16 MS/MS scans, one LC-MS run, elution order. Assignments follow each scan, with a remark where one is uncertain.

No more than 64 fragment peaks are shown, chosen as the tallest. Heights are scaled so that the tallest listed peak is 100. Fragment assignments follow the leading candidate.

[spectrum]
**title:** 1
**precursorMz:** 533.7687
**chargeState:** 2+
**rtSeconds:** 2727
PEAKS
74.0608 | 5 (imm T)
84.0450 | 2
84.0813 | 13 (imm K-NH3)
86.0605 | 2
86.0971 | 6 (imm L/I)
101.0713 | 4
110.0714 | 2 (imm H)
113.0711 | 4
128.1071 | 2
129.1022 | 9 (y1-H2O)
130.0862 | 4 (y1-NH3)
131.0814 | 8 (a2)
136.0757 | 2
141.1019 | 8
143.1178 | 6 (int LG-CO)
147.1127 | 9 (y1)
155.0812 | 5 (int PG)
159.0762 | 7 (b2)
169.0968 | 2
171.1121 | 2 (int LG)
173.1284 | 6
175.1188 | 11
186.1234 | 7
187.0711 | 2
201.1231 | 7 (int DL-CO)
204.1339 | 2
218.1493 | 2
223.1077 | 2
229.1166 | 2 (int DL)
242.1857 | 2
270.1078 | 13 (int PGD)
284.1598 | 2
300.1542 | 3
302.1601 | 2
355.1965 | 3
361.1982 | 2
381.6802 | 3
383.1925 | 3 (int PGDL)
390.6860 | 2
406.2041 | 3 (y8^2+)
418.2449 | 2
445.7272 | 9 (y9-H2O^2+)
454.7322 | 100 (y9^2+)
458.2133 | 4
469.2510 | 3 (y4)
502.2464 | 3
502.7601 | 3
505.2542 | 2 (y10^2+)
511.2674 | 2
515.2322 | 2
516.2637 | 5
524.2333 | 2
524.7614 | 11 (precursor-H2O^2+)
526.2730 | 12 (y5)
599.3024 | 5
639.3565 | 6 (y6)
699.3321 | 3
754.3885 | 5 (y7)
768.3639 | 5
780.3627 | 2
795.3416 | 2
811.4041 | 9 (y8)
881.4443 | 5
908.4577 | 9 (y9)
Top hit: GTPGDLGAGH[Carbamidomethyl]K (0.70); alternatively another sequence or form (0.30)

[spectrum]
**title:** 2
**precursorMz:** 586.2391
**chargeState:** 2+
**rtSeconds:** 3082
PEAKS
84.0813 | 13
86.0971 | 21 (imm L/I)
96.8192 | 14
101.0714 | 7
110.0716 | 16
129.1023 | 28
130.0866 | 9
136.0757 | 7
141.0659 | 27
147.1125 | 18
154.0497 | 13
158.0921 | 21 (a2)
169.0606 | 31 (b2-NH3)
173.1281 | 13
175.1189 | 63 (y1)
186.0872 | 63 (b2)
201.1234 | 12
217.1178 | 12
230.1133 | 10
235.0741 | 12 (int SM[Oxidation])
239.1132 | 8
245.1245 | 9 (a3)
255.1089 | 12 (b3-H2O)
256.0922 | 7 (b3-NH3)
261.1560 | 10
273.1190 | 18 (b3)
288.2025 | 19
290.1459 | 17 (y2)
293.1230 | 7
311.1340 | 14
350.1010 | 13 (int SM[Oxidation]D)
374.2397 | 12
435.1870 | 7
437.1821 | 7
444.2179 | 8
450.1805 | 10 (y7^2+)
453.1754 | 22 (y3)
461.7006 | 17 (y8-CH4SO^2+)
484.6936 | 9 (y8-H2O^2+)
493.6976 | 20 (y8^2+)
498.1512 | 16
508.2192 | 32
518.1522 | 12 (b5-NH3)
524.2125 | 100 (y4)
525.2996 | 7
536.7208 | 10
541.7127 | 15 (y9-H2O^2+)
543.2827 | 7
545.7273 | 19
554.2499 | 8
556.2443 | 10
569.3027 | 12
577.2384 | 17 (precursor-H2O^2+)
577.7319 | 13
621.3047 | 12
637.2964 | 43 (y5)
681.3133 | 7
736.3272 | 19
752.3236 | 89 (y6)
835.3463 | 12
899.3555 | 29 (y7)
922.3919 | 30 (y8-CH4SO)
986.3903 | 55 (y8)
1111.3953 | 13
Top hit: ANSM[Oxidation]DIAM[Dioxidation]DR (0.90)
Theoretical neutral mass: 1170.4645 Da
Order not shown by the fragments: A1-N2

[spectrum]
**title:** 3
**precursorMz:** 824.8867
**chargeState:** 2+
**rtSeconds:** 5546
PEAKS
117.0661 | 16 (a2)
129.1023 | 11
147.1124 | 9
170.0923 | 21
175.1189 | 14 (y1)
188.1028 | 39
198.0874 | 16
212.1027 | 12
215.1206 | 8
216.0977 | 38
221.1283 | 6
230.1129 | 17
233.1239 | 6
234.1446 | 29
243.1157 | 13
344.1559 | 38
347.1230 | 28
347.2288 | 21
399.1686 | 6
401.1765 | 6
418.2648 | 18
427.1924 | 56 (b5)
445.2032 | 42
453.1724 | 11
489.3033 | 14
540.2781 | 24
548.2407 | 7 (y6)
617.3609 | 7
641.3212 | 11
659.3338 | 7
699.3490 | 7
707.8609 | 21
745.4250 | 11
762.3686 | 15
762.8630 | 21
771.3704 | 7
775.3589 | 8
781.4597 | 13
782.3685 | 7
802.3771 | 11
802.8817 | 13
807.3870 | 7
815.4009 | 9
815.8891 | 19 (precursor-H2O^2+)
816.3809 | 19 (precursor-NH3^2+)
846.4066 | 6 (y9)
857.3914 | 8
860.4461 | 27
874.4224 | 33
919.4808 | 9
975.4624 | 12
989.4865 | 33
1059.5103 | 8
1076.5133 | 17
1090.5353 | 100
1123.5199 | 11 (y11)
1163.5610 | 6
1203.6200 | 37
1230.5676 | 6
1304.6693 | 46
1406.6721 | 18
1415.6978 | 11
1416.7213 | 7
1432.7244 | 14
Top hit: SGGPQVNYQAVGSGS[Formyl]GR (0.20); alternatively SGGPQVNYQAVGS[Formyl]GSGR (0.20); alternatively another sequence or form (0.60)
Localization is not certain.

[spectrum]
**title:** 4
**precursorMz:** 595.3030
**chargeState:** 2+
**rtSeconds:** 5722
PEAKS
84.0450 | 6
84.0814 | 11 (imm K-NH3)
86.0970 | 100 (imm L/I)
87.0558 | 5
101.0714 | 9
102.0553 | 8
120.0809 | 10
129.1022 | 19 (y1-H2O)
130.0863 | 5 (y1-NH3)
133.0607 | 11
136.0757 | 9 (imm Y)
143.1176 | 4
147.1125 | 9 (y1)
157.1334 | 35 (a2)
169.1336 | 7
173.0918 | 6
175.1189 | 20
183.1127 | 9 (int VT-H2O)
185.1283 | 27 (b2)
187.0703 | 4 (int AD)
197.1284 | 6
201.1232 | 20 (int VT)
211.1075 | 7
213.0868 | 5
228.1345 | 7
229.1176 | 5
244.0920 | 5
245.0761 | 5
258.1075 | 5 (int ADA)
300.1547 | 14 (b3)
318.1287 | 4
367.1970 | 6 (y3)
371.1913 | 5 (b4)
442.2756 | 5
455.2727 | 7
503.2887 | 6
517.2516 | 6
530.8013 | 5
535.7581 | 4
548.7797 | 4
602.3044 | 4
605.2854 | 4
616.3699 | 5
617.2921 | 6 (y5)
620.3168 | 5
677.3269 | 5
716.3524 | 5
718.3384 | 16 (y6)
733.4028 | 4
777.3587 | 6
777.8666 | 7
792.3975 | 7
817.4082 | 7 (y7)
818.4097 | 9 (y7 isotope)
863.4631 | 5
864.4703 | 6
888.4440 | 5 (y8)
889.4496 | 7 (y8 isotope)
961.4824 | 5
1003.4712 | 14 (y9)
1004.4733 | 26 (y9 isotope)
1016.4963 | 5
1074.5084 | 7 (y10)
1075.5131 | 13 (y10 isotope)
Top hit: IADAVTSYGYK via the M+2 peak (0.99)
Theoretical neutral mass: 1186.5870 Da
Order not shown by the fragments: S7-Y8, G9-Y10

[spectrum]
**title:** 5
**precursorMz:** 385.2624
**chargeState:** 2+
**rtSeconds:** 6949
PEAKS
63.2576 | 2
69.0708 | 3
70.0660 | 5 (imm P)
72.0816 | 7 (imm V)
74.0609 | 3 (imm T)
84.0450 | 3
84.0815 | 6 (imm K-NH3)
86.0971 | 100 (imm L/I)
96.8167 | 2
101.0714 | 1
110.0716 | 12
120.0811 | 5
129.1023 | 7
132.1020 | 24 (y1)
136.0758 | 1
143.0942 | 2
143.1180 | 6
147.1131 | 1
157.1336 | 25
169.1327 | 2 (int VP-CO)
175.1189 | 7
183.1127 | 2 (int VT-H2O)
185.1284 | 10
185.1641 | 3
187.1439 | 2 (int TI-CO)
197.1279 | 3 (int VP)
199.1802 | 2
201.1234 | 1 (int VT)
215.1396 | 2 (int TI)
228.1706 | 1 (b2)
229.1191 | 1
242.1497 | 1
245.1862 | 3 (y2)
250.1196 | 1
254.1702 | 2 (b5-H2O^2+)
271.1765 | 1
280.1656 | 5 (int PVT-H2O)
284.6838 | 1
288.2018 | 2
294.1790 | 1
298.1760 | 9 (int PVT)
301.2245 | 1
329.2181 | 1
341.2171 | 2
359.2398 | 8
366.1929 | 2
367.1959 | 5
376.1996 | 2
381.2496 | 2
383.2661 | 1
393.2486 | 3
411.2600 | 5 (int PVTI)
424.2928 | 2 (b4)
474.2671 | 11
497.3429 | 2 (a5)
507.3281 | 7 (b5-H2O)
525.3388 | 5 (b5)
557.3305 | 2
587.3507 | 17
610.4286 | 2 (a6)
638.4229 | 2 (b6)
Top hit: KVPVTIL (0.85); alternatively another sequence or form (0.15)
Theoretical neutral mass: 768.5109 Da
Order not shown by the fragments: K1-V2, P3-V4

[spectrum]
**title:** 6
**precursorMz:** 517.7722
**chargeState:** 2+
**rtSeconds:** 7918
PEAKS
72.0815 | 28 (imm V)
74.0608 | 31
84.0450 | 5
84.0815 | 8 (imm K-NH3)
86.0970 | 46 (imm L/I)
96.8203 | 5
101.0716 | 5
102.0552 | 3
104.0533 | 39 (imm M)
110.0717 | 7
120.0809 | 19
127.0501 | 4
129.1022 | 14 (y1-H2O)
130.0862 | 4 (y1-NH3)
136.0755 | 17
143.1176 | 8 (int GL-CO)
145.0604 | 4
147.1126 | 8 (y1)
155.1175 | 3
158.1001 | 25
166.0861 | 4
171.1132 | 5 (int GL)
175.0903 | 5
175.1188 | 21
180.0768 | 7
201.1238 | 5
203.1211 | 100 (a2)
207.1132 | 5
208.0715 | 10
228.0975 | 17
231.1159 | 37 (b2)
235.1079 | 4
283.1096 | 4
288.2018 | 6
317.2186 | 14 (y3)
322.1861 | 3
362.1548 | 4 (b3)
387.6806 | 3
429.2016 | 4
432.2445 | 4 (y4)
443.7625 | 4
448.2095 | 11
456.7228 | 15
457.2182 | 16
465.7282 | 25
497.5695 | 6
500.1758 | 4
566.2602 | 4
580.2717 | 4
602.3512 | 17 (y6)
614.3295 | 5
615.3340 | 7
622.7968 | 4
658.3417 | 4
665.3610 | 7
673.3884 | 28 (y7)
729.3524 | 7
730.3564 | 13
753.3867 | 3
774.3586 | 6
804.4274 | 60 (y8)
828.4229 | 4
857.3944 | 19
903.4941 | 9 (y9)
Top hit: MVMAGLDGIK (0.99)
Theoretical neutral mass: 1033.5300 Da
Order not shown by the fragments: G5-L6, G8-I9

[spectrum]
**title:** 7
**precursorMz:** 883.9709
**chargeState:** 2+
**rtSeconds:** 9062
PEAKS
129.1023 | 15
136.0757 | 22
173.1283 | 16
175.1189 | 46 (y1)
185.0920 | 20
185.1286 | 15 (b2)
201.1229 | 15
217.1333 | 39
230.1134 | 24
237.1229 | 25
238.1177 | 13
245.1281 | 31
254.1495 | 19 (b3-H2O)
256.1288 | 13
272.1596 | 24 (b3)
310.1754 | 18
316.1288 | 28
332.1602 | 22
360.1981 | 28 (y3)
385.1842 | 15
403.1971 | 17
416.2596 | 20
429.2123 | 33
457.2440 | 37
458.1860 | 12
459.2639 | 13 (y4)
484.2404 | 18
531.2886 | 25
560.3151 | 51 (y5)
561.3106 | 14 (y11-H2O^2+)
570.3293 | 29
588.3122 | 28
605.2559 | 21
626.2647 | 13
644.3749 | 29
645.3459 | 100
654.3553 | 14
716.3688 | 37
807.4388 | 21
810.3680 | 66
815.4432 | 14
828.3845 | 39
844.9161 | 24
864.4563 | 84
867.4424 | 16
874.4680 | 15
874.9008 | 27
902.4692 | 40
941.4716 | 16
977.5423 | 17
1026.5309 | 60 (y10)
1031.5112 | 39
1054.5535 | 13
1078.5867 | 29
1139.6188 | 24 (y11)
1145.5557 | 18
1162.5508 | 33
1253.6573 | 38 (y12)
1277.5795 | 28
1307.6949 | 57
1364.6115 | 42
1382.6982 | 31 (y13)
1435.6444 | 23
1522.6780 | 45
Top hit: LASIENIN[Ammonia-loss]GQAITVANR (0.55); alternatively LASIENINGQ[Ammonia-loss]AITVANR (0.20); alternatively another sequence or form (0.25)
Localization is not certain.

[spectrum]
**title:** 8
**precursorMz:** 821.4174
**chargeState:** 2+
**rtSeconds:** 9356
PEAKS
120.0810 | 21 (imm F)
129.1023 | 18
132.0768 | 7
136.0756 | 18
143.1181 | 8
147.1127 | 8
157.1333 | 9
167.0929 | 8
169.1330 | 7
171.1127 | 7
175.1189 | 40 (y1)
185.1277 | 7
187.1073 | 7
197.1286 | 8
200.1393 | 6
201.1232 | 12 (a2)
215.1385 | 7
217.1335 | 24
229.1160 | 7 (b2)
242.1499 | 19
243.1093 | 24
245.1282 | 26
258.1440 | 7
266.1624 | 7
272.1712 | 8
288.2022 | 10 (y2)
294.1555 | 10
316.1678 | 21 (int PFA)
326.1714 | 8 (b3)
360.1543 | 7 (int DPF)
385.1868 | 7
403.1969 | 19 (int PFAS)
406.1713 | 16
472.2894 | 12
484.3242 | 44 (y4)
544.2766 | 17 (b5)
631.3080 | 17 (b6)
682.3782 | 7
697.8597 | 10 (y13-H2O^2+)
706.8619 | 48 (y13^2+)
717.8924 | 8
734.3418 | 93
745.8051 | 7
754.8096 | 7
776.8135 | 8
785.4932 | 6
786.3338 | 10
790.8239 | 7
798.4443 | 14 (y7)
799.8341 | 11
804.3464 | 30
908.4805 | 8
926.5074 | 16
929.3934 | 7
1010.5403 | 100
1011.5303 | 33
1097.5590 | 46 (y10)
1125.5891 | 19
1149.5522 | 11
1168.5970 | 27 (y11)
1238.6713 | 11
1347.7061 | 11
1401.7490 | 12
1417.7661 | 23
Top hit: LDPFASPDQADPVLR via the M+1 peak (0.99)
Theoretical neutral mass: 1639.8206 Da
Order not shown by the fragments: L1-D2, P7-D8, Q9-D11, P12-V13

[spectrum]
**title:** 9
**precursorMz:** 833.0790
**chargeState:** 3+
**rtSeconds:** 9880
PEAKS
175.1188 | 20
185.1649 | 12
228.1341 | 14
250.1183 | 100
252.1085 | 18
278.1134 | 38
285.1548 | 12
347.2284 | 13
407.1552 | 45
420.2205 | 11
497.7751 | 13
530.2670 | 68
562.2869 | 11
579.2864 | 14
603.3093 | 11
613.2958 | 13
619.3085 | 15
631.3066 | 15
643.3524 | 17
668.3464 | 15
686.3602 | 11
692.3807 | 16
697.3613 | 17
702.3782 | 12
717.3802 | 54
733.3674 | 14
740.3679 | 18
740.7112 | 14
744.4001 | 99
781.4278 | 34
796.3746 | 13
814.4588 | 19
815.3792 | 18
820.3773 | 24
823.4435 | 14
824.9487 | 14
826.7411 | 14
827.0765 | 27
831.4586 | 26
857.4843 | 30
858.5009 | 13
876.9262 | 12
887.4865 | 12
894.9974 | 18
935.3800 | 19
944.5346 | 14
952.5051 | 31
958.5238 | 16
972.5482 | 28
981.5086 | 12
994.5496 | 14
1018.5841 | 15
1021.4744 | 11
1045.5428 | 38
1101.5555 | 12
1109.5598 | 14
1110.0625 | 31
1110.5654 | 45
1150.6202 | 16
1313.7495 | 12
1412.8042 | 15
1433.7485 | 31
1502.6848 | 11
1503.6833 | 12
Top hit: none found

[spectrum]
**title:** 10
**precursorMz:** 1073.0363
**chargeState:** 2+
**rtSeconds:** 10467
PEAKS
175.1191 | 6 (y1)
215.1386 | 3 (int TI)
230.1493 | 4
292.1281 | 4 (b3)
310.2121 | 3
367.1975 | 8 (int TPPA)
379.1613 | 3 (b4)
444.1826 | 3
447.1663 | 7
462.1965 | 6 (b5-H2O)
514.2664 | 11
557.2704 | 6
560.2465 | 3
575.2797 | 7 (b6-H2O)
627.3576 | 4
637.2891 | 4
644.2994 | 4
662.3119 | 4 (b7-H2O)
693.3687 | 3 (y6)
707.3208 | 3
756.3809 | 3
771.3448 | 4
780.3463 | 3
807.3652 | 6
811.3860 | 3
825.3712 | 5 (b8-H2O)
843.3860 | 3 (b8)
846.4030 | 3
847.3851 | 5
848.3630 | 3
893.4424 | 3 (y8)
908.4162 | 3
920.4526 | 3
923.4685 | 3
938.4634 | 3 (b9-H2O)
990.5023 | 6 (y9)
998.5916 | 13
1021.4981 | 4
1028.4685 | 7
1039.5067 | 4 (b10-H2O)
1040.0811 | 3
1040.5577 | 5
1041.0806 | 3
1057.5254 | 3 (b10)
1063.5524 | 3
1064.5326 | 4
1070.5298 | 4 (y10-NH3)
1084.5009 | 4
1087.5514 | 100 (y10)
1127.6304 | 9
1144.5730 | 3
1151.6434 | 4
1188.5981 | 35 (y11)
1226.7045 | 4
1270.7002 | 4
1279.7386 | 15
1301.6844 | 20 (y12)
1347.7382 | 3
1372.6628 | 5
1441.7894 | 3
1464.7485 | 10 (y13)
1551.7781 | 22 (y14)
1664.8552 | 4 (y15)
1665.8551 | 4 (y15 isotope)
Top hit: GYASTISYLTPPAENAGLYR via the M+1 peak (0.99)
Theoretical neutral mass: 2143.0586 Da
Order not shown by the fragments: G1-A3, A13-E14, N15-Y19

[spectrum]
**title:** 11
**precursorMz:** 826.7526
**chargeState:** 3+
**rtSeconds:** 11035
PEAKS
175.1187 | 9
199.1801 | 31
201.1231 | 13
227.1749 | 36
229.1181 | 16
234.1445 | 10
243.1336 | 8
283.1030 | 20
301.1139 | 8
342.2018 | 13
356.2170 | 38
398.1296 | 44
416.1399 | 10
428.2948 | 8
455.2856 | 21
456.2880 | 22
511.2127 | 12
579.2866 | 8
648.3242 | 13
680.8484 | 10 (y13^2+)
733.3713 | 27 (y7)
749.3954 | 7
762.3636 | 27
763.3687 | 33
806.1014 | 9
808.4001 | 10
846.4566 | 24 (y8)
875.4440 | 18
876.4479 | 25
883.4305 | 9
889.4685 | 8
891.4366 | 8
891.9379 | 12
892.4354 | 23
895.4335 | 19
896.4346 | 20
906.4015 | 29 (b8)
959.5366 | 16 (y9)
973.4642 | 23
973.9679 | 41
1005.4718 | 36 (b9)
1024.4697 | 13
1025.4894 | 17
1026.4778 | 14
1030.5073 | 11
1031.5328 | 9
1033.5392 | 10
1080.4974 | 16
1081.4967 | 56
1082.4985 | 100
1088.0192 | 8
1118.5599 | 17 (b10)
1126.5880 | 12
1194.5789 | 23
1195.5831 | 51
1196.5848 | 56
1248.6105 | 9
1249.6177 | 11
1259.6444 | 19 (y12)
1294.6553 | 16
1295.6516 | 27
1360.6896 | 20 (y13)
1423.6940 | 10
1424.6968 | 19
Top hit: KAMLEDM[Oxidation]AVLTN[Deamidated]GQLITEDAGLK (0.55); alternatively KAM[Oxidation]LEDMAVLTN[Deamidated]GQLITEDAGLK (0.30)
Localization is not certain.

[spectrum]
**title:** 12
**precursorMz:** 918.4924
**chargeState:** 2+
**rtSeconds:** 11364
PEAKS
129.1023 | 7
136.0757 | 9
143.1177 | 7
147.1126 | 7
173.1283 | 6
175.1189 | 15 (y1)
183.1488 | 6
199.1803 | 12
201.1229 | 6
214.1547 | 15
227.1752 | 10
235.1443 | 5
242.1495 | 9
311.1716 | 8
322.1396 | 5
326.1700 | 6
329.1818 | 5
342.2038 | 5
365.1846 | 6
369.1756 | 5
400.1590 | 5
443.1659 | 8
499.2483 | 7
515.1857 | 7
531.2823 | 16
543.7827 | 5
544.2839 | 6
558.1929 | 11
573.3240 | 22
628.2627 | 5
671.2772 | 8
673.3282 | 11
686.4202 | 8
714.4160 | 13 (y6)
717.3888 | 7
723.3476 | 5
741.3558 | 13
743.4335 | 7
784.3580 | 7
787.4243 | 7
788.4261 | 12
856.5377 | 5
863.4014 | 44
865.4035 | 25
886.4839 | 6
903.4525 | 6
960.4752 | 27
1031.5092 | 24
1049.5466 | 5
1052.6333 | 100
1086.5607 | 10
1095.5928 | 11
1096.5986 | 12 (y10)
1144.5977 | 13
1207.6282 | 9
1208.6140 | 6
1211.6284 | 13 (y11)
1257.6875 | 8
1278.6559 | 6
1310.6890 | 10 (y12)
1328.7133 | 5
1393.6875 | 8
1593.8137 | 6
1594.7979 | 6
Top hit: GGGQLLVN[Deamidated]GPLDPSLELR (0.80); alternatively another sequence or form (0.20)

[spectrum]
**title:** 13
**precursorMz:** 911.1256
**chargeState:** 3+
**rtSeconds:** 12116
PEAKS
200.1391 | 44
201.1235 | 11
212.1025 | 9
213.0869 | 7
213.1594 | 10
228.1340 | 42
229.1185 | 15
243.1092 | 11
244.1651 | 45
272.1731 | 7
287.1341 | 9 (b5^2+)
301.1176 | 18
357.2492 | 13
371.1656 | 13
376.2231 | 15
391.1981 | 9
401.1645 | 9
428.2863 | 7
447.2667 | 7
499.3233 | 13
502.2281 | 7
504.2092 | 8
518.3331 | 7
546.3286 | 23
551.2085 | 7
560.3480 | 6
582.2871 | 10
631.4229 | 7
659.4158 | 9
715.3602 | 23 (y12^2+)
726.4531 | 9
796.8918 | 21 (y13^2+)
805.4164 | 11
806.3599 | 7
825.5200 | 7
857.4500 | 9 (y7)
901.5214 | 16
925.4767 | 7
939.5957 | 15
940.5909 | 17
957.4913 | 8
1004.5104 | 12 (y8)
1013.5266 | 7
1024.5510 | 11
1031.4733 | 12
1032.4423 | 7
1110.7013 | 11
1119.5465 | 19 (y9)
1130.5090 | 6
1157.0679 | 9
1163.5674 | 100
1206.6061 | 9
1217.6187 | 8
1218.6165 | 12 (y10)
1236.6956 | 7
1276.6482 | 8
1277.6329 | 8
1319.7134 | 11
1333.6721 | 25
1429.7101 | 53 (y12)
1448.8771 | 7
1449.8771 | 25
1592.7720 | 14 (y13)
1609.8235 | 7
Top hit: EAESRLGPKGIYPNVDFYSGLVYR via the M+1 peak (0.85); alternatively another sequence or form (0.15)
Theoretical neutral mass: 2729.3813 Da
Order not shown by the fragments: E1-R5, L6-I11, P13-N14, Y18-R24

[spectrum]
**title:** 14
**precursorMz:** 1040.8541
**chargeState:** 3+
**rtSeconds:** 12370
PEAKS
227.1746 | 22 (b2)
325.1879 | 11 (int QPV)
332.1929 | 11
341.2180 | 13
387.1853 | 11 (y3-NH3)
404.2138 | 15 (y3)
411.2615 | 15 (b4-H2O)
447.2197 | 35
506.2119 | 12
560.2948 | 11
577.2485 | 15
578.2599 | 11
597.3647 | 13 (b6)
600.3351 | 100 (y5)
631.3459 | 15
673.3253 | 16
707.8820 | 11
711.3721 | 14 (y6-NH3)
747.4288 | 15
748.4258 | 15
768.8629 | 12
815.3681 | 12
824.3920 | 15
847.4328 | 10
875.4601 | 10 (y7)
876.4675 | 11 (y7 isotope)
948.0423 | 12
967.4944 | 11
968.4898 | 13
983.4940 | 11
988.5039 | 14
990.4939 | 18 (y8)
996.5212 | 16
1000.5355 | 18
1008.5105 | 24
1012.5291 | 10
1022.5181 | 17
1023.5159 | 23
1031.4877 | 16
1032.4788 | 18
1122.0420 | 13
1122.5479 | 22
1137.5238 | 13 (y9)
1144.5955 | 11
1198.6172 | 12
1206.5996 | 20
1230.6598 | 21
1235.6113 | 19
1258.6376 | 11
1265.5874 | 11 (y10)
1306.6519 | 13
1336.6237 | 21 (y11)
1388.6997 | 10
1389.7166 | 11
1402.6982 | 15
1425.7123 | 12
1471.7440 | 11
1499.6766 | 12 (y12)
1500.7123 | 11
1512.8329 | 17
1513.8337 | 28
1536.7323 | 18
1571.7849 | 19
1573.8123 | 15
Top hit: LLTTPAPLQQALDQEYAQM[Oxidation]DFQPVQEK via the M+2 peak (0.90)
Theoretical neutral mass: 3117.5329 Da
Order not shown by the fragments: T3-A6, P7-E15, F21-Q22, P23-V24, Q25-K27

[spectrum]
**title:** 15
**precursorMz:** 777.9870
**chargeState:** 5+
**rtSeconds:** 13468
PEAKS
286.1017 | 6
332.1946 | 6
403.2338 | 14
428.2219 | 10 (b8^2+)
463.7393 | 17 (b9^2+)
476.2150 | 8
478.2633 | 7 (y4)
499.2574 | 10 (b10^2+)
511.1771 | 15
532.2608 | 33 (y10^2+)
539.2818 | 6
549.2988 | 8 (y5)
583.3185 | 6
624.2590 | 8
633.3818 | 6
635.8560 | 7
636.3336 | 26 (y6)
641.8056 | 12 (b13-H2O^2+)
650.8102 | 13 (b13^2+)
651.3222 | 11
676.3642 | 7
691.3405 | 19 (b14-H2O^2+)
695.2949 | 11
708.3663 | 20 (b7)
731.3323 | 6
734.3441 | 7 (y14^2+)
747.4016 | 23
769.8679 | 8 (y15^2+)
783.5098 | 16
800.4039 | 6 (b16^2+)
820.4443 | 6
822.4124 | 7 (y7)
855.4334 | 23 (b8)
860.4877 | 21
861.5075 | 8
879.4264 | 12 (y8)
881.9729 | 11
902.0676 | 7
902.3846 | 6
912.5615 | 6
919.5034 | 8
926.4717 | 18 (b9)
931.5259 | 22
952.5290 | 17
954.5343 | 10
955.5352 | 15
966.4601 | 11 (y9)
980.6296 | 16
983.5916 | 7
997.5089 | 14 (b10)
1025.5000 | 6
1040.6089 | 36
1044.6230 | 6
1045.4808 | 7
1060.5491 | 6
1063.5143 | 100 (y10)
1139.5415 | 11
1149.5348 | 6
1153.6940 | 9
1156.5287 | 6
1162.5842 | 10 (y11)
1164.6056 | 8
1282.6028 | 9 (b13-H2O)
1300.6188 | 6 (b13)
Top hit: HLSLAEGFAASDTVLSSSSLVSSVATGM[Oxidation]VPSGWSATTTR via the M+2 peak (0.90)
Theoretical neutral mass: 3882.8946 Da
Order not shown by the fragments: H1-G7, S11-T13, V14-S16, S17-V24, T26-M28, T36-R39

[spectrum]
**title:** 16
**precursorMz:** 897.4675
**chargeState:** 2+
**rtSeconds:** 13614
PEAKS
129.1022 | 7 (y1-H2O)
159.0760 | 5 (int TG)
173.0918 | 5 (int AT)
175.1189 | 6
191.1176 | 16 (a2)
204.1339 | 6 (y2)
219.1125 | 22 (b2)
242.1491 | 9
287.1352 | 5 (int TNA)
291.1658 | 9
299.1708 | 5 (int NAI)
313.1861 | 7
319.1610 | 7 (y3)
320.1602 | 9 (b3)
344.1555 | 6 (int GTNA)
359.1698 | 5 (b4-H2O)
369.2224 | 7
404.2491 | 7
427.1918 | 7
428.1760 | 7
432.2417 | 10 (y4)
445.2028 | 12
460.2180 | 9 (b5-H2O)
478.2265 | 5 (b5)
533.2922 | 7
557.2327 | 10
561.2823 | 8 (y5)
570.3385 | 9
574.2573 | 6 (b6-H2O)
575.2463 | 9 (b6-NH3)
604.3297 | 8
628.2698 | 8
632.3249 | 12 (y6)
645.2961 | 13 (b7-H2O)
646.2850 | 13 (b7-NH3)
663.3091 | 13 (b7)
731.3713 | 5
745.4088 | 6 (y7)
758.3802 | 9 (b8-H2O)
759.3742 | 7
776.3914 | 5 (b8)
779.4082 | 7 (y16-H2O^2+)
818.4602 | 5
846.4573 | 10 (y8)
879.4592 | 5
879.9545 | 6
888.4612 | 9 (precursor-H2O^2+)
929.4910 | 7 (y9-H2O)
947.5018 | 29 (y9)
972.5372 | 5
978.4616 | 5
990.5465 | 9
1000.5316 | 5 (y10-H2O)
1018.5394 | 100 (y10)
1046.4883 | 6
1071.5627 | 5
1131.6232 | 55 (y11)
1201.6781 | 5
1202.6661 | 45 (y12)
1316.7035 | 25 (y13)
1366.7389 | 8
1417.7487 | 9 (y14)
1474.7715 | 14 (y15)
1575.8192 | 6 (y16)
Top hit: FATGTNAIATTLAELS[Formyl]GK (0.55); alternatively FATGTNAIAT[Formyl]TLAELSGK (0.10); alternatively FATGTNAIATT[Formyl]LAELSGK (0.10); alternatively another sequence or form (0.25)
Localization is not certain.

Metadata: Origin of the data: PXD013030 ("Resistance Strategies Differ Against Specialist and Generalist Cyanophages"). Experimental condition: organism: Synechococcus; treatment: uninfected. Enzymatic digestion was performed using trypsin. Run on Q Exactive, fragmented with HCD.